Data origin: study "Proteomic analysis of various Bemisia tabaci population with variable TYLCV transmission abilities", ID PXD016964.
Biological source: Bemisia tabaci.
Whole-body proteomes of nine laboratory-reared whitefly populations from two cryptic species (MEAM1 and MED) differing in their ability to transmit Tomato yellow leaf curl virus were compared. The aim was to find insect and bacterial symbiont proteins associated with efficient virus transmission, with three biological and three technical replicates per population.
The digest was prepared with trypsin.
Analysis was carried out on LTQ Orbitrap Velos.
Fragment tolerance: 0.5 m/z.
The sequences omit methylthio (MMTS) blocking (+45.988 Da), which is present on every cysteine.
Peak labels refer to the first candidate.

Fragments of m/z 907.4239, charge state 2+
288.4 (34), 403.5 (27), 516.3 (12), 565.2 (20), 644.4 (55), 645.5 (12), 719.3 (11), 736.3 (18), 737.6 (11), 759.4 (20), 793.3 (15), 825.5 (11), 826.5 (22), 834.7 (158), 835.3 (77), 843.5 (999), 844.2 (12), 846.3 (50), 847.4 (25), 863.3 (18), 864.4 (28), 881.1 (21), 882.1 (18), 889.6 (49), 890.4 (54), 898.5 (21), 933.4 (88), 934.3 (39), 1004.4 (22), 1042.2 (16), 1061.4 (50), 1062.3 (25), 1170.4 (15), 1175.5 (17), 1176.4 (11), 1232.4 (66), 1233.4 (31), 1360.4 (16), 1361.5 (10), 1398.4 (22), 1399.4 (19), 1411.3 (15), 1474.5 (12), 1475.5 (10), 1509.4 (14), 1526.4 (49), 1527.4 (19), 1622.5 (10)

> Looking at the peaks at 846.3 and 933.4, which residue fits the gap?
With a residue mass of 87.0, serine (S) matches the gap of 87.1.

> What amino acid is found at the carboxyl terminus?
Arginine, written R.

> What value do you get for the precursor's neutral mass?
With 1.00728 as the proton mass, (m/z − 1.00728) × 2 = 1812.833 Da.

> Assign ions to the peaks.
644.4 = y5+, 759.4 = y6+, 846.3 = y7+, 933.4 = y8+, 1004.4 = y9+, 1061.4 = y10+, 1232.4 = y12+, 843.5 = y16++, 881.1 = b10+, 1170.4 = b13+, 1526.4 = b16+, 864.4 = b10-NH3+, 834.7 = y16-H2O++ or y16-NH3++, 898.5 = p-H2O++, 645.5 = y5+ isotope, 847.4 = y7+ isotope, 934.3 = y8+ isotope, 1062.3 = y10+ isotope, 1233.4 = y12+ isotope, 1527.4 = b16+ isotope

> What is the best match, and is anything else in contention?
GAPNNQGNGASSDQIDLR (99%)

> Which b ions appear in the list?
b10, b13 and b16.